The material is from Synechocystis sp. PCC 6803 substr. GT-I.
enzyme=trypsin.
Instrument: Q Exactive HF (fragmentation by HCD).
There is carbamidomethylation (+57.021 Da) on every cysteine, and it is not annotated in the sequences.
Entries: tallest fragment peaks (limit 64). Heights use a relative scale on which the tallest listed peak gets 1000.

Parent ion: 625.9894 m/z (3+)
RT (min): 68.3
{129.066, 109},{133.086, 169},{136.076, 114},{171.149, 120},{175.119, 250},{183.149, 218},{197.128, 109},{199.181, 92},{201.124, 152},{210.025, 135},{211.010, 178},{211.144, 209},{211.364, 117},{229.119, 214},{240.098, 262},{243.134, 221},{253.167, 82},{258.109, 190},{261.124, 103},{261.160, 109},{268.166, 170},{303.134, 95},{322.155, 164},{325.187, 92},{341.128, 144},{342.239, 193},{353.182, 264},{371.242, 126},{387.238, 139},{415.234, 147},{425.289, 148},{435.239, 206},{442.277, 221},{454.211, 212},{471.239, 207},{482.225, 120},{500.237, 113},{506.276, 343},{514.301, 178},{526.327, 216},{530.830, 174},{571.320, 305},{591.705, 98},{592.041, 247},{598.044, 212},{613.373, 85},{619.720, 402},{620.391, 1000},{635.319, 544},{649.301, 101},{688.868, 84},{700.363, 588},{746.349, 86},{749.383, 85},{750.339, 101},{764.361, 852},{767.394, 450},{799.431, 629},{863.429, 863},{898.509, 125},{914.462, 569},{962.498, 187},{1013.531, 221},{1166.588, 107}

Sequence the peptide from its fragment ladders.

Given a precursor m/z of 625.9894 and a charge of 3+, the neutral mass equals 1874.946 Da.

y fragments, read from the C-terminus, starting with one water and one proton (19.018):
y1 175.119: +156.101 = R
y2 322.155: +147.036 = M(+15.99)
y3 435.239: +113.084 = L/I
y4 506.276: +71.037 = A
y5 635.319: +129.043 = E
y6 764.361: +129.042 = E
y7 863.429: +99.068 = V
y8 962.498: +99.069 = V
y10 1166.588: +204.090 = a gap (could be F + G, in either order)
What is left from the last y ion to MH+: 709.37 = a gap that this step does not resolve

b series, read from the N-terminus, starting from a proton (1.007):
b2 258.109: +257.102 = a gap (could be A + W, or C(+57.02) + P, or E + Q, in either order)
b4 500.237: +242.128 = a gap (could be E + L/I, or K + N, in either order)
b 767.394: +267.157 = a gap that this step does not resolve
b 914.462: +147.068 = F
b 1013.531: +99.069 = V

Joining the ladders at b 500.237 and y 1166.588: 210.14 = a gap (could be L/I + P, in either order)
Joining the ladders at b 767.394 and y 1166.588: 57.02 = G

Result: [gap 257.102][gap 242.128][gap 210.14]GFVVEEALM[+15.9949]R, incomplete where a mass is shown. Any L could be I.

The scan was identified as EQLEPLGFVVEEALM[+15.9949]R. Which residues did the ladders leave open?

257.102 Da is EQ, whose residues add up to 257.101.
242.128 Da is LE, whose residues add up to 242.127.
210.14 Da is PL, whose residues add up to 210.137.
Peptide mass: 1874.945 Da (calculated).

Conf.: 99%
Fragment ions:
y1: 175.119
y2: 322.155
y3: 435.239
y4: 506.276
y5: 635.319
y6: 764.361
y7: 863.429
y8: 962.498
y10: 1166.588
y12(2+): 688.868
b2: 258.109
b4: 500.237
b7: 767.394
b8: 914.462
b9: 1013.531
y3-64: 371.242
y4-64: 442.277
y5-64: 571.320
y6-64: 700.363
y6-18: 746.349
y7-64: 799.431
b2-18: 240.098
b3-18: 353.182
b4-18: 482.225
b7-18: 749.383
internal PL-28: 183.149
internal VE-28: 201.124
internal PL: 211.144
internal VE: 229.119
internal LE: 243.134
internal PLG: 268.166
internal PLGF: 415.234
internal PLGFV: 514.301
internal PLGFVV: 613.373